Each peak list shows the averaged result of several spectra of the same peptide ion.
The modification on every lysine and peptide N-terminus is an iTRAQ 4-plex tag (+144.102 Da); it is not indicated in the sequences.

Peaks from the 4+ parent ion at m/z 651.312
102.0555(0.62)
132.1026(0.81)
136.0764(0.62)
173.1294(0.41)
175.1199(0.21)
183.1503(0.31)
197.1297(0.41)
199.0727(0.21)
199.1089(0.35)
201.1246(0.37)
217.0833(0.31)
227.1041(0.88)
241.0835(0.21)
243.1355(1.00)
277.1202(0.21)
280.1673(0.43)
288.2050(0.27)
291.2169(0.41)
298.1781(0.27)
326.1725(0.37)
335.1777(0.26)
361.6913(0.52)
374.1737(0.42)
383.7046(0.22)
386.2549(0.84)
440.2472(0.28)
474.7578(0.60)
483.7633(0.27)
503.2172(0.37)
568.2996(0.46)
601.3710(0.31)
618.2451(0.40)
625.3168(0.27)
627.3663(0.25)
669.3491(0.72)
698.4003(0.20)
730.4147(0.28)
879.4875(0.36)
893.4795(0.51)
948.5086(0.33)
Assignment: HATNTPISIDGVPEFEDGTSEEL
Confidence: 90%
Next best: nothing close
Modified residues: only the fixed ones | Elemental formula: C109[13C]3H172N27[15N]O43 | Monoisotopic mass: 2601.2204 Da | Intensity explained: 50% | Bonds covered: 6 of 22
What each peak is: 132.1026 y1 +L; 568.2996 b4; 669.3491 b5 +T; 335.1777 b5^2+; 383.7046 b6^2+ +P; 879.4875 b7 +I; 440.2472 b7^2+; 483.7633 b8^2+ +S; 243.1355 y2-18; 326.1725 b5-18^2+; 948.5086 b8-18; 474.7578 b8-18^2+; 280.1673 internal-PIS-18; 298.1781 internal-PIS; 374.1737 internal-PEF; 503.2172 internal-PEFE; 618.2451 internal-PEFED; 102.0555 immonium E

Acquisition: The sample comes from Plasmodium falciparum. Fragmentation | HCD.